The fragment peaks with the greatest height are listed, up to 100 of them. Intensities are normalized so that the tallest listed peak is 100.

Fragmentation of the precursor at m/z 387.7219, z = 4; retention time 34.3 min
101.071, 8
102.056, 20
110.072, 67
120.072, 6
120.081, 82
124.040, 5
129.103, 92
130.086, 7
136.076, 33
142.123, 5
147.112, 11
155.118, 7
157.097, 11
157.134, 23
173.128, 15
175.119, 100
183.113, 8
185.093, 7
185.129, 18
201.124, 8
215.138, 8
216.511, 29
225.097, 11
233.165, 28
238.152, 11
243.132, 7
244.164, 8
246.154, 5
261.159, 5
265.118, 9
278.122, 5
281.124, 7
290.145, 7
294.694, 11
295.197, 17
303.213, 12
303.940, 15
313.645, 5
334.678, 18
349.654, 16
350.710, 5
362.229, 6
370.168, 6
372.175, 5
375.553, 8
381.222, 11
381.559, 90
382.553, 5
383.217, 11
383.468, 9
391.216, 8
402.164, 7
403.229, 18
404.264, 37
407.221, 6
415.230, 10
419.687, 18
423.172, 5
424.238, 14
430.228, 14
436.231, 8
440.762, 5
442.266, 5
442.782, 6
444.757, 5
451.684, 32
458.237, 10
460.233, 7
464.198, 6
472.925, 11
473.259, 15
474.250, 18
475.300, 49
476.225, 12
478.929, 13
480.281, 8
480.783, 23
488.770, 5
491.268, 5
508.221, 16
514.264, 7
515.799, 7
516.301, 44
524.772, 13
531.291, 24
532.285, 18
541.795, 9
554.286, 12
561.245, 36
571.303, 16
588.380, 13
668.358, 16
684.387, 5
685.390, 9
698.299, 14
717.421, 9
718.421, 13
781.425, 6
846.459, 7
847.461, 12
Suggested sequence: LKSHTTVIHQLDR - 0.99
Modified residues: none
Formula: C67H114N22O20
Precursor mass error: +0.3 ppm
Matched intensity: 22%
Backbone bonds with an ion: 11 of 12
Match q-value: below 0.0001
Protein: LETM1 domain-containing protein 1 (Letmd1, Q924L1)
Location: 276-288
Measured neutral mass: 1546.858 Da
Residues whose order the peaks leave open: T6-V7
Peak labels: y1 (175.119), y2 (290.145), y3 (403.229), y4 (531.291), y5 (668.358), y5++ (334.678), y6 (781.425), y6++ (391.216), y8++ (491.268), y9++ (541.795), y10+++ (407.221), y11+++ (436.231), y12+++ (478.929), b8++ (440.762), b10+++ (382.553), y4-NH3 (514.264), precursor-H2O++++ (383.217), precursor-NH3++++ (383.468), immonium Q (101.071), immonium H (110.072)
Probable second peptide in the scan: KALEELATKR [z=3] - y2 (303.213), b4 (442.266), y4 (475.300), b5 (571.303), y5 (588.380), b6 (684.387), y6 (717.421), y7 (846.459)

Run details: The sample originates from Mus musculus. The sample: genotype: wild type; health: healthy. Enzymatic digestion was performed using trypsin. The instrument was Q Exactive HF-X, and the fragmentation method was HCD.